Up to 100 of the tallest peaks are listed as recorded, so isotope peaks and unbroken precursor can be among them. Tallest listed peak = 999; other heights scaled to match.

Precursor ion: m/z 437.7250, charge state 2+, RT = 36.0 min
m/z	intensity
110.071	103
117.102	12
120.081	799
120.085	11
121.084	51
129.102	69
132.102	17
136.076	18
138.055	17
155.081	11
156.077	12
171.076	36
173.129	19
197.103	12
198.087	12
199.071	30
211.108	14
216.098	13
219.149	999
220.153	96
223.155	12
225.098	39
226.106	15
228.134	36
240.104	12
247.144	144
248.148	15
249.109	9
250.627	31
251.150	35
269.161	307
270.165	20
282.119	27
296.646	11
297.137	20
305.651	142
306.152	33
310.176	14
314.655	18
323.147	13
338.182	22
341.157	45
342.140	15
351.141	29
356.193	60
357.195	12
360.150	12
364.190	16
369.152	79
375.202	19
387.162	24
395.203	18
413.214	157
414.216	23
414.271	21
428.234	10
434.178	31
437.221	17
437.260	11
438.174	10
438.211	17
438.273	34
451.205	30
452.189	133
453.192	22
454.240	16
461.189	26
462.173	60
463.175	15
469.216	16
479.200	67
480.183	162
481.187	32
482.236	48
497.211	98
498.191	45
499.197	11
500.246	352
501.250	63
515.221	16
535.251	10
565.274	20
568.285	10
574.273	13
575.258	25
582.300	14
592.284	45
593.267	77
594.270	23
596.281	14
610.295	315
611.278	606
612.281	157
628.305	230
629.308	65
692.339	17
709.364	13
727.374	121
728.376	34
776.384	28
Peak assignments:
  132.102 y1
  269.161 y2
  356.193 y3
  413.214 y4
  500.246 y5
  250.627 y5++
  628.305 y6
  314.655 y6++
  727.374 y7
  364.190 y7++
  247.144 b2
  375.202 b3
  251.150 y2-H2O
  338.182 y3-H2O
  395.203 y4-H2O
  482.236 y5-H2O
  610.295 y6-H2O
  611.278 y6-NH3
  305.651 y6-H2O++
  709.364 y7-H2O
  219.149 a2
  197.103 int. SH-CO
  198.087 int. QS-H2O
  216.098 int. QS
  225.098 int. SH
  228.134 int. VQ
  282.119 int. GSH
  360.150 int. QSGS
  369.152 int. SGSH
  110.071 immonium H
  120.081 immonium F
  121.084 immonium F isotope
  220.153 a2 isotope
  248.148 b2 isotope
  270.165 y2 isotope
  306.152 y6-H2O++ isotope
  357.195 y3 isotope
  414.216 y4 isotope
  501.250 y5 isotope
  612.281 y6-NH3 isotope
  629.308 y6 isotope
  728.376 y7 isotope
Possible identities:
#1 FVQSGSHL (0.99)
PTMs: none
Calculated mass: 873.4345 Da
Precursor mass error: +1.1 ppm
Cleavages seen: 7 of 7
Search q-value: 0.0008
Source protein: Catalase (CAT, P04040)
Organism: Homo sapiens
Observed mass: 873.435 Da
Order taken from the database: none

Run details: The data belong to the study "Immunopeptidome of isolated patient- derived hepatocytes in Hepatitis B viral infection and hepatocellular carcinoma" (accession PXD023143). The material is from Homo sapiens. Conditions of this sample: extract: HLA-I bound peptides (immunoprecipitation). A protease was not used on the sample before the peptides were measured. Instrument: Orbitrap Fusion Lumos; fragmentation: HCD.